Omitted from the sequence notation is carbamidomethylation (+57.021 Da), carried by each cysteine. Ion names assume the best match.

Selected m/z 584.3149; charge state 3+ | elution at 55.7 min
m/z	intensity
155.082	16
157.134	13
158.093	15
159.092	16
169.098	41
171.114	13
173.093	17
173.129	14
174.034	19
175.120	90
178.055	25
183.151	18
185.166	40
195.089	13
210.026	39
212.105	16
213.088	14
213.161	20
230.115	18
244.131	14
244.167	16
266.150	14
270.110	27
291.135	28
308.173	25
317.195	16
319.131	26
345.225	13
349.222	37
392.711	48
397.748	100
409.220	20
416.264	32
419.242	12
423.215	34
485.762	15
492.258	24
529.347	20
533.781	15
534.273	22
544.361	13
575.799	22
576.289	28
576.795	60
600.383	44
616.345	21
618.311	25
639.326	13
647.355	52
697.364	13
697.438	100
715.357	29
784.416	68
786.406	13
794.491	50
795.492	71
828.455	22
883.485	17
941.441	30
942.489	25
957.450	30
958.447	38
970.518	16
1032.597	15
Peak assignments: {"175.12": "y1+ +R", "317.20": "y3+ +AA", "416.26": "y4+ +V", "529.35": "y5+ +I", "600.38": "y6+ +A", "697.44": "y7+ +P", "349.22": "y7++", "794.49": "y8+ +P", "397.75": "y8++", "171.11": "b2+ +AV", "308.17": "b3+ +H", "409.22": "b4+ +T", "957.45": "b9+", "158.09": "y1-NH3+", "492.26": "b5-H2O+", "639.33": "b6-H2O+", "266.15": "int. PPA", "270.11": "int. GDP"}
Peptide: AVHTTFQGDPPAIVAAR
Chance of being right: 99%
Also possible: nothing close
Calculated mass: 1749.9162 Da; Precursor error: +3.8 ppm; Matched intensity: 37%; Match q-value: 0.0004; Species: Chlamydomonas reinhardtii; Precursor neutral mass: 1749.923 Da

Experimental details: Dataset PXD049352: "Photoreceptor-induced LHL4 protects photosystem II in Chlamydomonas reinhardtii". In terms of species, the sample is from Chlamydomonas reinhardtii. Enzyme used for proteolysis: trypsin. The experiment used Orbitrap Exploris 480 as its mass spectrometer.